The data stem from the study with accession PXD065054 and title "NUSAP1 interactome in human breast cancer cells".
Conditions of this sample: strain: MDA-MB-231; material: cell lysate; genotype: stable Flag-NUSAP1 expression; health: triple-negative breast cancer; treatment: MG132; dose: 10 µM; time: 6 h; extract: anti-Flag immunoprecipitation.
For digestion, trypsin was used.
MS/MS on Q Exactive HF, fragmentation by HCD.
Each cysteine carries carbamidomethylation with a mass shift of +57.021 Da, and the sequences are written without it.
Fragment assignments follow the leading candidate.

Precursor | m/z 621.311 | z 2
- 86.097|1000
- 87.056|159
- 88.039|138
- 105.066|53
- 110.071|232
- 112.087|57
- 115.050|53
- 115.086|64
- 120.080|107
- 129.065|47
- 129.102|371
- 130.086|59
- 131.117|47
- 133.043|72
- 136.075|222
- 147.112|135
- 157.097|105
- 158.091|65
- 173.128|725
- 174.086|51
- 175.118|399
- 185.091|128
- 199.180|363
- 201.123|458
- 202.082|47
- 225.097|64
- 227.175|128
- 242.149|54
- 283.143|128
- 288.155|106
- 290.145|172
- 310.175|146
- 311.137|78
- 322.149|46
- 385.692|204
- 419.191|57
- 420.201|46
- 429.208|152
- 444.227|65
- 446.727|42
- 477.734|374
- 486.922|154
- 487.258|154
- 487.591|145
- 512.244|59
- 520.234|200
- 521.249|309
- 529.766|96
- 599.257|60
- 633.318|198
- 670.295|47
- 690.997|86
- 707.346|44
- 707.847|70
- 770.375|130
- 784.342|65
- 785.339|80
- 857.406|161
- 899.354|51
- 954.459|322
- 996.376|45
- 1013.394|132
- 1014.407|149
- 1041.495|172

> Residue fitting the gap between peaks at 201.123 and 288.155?
The observed gap, 87.032, agrees with the residue mass of serine (S), 87.032.

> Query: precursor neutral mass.
That works out to 1240.607 Da: (m/z − 1.00728) × 2.

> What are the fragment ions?
imm L/I (86.097) | imm D (88.039) | imm H (110.071) | imm R-NH3 (112.087) | int. SP-CO (157.097) | y(1)-NH3 (158.091) | a(2) (173.128) | y(1) (175.118) | int. SP (185.091) | b(2) (201.123) | int. SH (225.097) | b(3) (288.155) | y(2) (290.145) | int. PSH (322.149) | y(6)^2+ (385.692) | y(3) (419.191) | y(7)-H2O^2+ (420.201) | y(7)^2+ (429.208) | y(8)^2+ (477.734) | y(9)-H2O^2+ (512.244) | y(4) (520.234) | y(9)^2+ (521.249) | y(5) (633.318) | y(6) (770.375) | y(7) (857.406) | y(8) (954.459) | y(9) (1041.495)

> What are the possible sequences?
SLSPSHLTEDR (confidence 0.99)

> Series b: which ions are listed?
b2 and b3.

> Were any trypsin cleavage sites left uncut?
Count: 0.

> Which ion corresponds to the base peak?
The ion imm L/I gives the peak at m/z 86.097; it corresponds to the immonium ion of leucine or isoleucine.

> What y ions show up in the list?
y1, y2, y3, y4, y5, y6, y7, y8 and y9.